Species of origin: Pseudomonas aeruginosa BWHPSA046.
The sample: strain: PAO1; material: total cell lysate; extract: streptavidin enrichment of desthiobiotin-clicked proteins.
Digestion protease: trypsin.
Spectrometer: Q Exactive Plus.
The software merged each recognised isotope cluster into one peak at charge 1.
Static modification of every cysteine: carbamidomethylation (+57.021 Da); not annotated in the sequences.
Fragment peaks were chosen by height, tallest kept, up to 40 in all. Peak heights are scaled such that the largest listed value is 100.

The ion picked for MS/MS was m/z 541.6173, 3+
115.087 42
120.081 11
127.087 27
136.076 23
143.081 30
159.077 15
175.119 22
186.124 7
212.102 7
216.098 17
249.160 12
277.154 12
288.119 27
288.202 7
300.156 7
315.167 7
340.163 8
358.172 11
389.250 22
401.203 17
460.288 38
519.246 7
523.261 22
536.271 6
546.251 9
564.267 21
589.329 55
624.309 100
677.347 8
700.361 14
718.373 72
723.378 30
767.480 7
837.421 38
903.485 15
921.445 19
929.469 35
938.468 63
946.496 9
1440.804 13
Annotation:
ion	m/z
imm. Y	136.076
b2+	159.077
y1+	175.119
y3-H2O++	186.124
int. LY-CO	249.160
int. LY	277.154
b3+	288.119
y2+	288.202
int. GEL	300.156
int. GK(carb)E-H2O	340.163
int. GK(carb)E	358.172
y3+	389.250
b4+	401.203
y4+	460.288
a5+	536.271
b5-H2O+	546.251
b5+	564.267
y5+	589.329
b6+	677.347
y6-H2O+	700.361
y6+	718.373
y8-NH3+	929.469
y8+	946.496
Best match: TGELYIGK(carb)EEATLR
Confidence: 0.90
Modified residues: carbamylation on K8
Molecular formula: C70H115N19O25
Monoisotopic mass: 1621.8312 Da
Cleavages seen: 11 of 13
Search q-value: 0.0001
Neutral mass: 1621.830 Da
Residues the ladder does not order: T1-G2, G7-K8